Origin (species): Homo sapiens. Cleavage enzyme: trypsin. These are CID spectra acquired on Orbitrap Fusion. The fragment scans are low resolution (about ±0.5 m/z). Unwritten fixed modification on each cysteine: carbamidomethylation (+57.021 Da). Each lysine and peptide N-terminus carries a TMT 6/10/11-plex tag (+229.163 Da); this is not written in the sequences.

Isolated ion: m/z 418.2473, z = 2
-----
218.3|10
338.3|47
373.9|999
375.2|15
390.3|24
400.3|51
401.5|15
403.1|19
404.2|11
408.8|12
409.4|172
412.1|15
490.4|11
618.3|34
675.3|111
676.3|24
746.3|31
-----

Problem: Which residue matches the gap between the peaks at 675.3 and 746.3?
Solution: The difference is 71.0, which corresponds to alanine (A), residue mass 71.0.

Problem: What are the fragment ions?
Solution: precursor-H2O^2 (409.4), b(4) (618.3), b(5) (675.3), b(5) M+1 (676.3), b(6) (746.3)

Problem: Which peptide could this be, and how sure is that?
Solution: FIGAGAA (secure, 99%)